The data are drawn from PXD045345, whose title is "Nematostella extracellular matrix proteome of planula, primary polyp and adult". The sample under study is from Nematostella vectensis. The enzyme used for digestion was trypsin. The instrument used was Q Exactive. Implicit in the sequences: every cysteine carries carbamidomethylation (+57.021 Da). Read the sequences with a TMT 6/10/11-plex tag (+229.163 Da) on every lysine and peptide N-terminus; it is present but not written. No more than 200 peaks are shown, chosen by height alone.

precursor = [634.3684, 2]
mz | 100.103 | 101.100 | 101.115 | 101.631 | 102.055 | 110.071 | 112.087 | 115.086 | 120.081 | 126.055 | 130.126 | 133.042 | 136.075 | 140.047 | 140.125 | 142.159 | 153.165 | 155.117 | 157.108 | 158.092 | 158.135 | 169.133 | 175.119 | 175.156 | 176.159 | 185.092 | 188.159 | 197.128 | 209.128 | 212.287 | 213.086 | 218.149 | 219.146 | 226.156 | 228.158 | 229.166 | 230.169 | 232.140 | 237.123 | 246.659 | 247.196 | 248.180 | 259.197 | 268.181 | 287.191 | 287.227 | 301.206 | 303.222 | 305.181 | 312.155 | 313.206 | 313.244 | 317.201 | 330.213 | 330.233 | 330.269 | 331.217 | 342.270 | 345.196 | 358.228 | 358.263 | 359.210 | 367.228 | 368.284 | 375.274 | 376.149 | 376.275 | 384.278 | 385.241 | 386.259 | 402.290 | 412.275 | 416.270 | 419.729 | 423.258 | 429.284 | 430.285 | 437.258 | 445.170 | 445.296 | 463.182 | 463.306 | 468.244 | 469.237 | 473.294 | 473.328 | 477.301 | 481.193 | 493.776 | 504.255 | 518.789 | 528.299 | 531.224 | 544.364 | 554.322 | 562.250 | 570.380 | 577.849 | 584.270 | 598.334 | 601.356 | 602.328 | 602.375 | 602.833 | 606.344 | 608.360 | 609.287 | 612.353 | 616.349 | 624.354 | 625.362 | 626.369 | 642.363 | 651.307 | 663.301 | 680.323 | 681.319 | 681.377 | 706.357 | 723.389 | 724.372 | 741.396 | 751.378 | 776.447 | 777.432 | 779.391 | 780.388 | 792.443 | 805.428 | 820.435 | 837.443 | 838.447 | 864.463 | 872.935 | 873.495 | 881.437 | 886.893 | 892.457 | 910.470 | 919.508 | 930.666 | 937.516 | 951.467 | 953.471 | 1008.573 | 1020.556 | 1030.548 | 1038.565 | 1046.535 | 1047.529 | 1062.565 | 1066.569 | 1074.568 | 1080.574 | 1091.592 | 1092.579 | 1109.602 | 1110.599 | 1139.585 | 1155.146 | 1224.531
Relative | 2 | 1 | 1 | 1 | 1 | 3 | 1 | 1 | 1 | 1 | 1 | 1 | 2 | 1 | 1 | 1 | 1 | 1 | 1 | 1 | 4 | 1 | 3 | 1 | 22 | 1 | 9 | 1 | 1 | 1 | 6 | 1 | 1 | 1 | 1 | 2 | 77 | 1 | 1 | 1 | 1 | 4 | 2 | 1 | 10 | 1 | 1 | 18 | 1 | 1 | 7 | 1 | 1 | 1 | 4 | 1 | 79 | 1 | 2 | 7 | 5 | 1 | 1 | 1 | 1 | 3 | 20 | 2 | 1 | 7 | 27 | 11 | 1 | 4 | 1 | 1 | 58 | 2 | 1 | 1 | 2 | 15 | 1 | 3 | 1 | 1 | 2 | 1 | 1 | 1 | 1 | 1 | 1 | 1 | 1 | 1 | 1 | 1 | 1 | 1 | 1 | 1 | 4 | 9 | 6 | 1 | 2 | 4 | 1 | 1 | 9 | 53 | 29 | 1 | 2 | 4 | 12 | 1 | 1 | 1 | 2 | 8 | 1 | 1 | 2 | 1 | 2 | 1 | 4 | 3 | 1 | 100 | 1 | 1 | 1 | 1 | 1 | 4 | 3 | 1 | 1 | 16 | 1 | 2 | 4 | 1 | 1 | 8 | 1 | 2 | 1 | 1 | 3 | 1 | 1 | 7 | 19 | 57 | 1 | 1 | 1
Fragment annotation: 376.275: y1; 463.306: y2; 626.369: y3; 741.396: y4; 838.447: y5; 419.729: y5^2+; 937.516: y6; 331.217: b1; 430.285: b2; 642.363: b4; 805.428: b5; 892.457: b6; 358.263: y1-H2O; 445.296: y2-H2O; 608.360: y3-H2O; 723.389: y4-H2O; 724.372: y4-NH3; 820.435: y5-H2O; 919.508: y6-H2O; 412.275: b2-H2O; 624.354: b4-H2O; 303.222: a1; 402.290: a2; 777.432: a5; 864.463: a6; 625.362: precursor-H2O^2+; 169.133: internal VP-CO; 185.092: internal PD-CO; 197.128: internal VP; 213.086: internal PD; 312.155: internal VPD; 376.149: internal PDY; 463.182: internal PDYS; 136.075: imm Y; 230.169: whole tag
Sequences that fit:
1) TVPDYSK: firm
Formula: C52[13C]8H96N10[15N]2O17
Calculated mass: 1266.7225 Da
Precursor error: -0.2 ppm
Explained intensity: 64%
Bond coverage: 6 of 6
Organism: Nematostella vectensis
Precursor neutral mass: 1266.722 Da
Order not shown by the fragments: none